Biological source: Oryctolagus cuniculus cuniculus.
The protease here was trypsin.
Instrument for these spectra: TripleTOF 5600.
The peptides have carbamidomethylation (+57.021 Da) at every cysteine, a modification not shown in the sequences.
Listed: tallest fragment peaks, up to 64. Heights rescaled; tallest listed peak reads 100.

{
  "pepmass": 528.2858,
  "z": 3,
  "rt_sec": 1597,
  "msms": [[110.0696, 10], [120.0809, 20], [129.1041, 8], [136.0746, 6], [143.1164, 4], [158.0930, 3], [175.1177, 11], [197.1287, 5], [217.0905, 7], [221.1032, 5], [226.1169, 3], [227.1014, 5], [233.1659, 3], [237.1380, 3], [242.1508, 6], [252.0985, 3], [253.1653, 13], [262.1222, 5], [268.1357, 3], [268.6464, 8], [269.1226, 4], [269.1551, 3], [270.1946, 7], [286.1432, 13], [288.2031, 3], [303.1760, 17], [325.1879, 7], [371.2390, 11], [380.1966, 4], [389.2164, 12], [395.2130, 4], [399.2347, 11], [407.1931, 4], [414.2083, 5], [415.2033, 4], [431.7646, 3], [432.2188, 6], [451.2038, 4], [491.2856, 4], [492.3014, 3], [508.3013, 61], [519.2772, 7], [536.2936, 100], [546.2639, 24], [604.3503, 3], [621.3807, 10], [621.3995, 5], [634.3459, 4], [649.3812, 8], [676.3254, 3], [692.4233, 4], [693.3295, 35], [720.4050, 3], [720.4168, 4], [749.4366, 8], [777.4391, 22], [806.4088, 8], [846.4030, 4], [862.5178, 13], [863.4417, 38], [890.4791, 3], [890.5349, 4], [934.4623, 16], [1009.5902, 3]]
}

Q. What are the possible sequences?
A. LREHLAGLFNEQR (prob. 0.99)

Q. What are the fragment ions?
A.
175.1177	y1
303.1760	y2
432.2188	y3
546.2639	y4
693.3295	y5
806.4088	y6
863.4417	y7
934.4623	y8
270.1946	b2
399.2347	b3
536.2936	b4
268.6464	b4^2
649.3812	b5
325.1879	b5^2
720.4168	b6
777.4391	b7
389.2164	b7^2
890.5349	b8
158.0930	y1-NH3
414.2083	y3-H2O
846.4030	y7-NH3
253.1653	b2-NH3
519.2772	b4-NH3
371.2390	a3
508.3013	a4
621.3807	a5
692.4233	a6
749.4366	a7
242.1508	internal-LAG
110.0696	Imm-H
120.0809	Imm-F

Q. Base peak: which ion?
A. You are looking at b4 at m/z 536.2936, which corresponds to the first 4 residues (LREH), charge 1+.

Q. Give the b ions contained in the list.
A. b2, b3, b4, b5, b6, b7 and b8.

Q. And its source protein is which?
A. Hypoxia up-regulated protein 1 (HYOU1, G1SLD5), residues 279 to 291.